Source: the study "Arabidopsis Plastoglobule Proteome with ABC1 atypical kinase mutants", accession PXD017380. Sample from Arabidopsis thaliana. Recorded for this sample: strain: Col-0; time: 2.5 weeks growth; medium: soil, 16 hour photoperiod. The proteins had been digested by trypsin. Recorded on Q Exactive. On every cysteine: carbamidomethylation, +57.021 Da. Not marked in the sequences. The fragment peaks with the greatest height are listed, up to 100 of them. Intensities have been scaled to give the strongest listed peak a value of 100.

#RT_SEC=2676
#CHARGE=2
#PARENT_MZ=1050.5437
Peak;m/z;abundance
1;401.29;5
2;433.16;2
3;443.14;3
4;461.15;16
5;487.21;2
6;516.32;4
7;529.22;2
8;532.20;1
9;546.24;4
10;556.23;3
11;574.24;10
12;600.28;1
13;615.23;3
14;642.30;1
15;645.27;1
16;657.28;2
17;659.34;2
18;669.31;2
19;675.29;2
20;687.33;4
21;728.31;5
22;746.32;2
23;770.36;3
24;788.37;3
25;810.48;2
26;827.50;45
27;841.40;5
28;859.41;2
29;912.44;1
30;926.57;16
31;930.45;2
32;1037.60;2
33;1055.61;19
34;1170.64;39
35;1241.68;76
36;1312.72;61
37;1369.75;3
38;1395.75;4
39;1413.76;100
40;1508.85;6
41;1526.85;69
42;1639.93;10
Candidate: SDEEILTAADEVPTIDLLR (99%)
Modified residues: none | Monoisotopic mass: 2099.0634 Da | Neutral mass: 2099.073 Da | Residues the ladder does not order: S1-E4, P13-I15, L17-R19
Fragment annotation: 401.29 -> y3 | 433.16 -> a4 | 461.15 -> b4 | 516.32 -> y4 | 546.24 -> a5 | 556.23 -> b5-H2O | 574.24 -> b5 | 669.31 -> b6-H2O | 687.33 -> b6 | 770.36 -> b7-H2O | 788.37 -> b7 | 810.48 -> y7-NH3 | 827.50 -> y7 | 841.40 -> b8-H2O | 859.41 -> b8 | 912.44 -> b9-H2O | 926.57 -> y8 | 930.45 -> b9 | 1037.60 -> y9-H2O | 1055.61 -> y9 | 1170.64 -> y10 | 1241.68 -> y11 | 1312.72 -> y12 | 1395.75 -> y13-H2O | 1413.76 -> y13 | 1508.85 -> y14-H2O | 1526.85 -> y14 | 1639.93 -> y15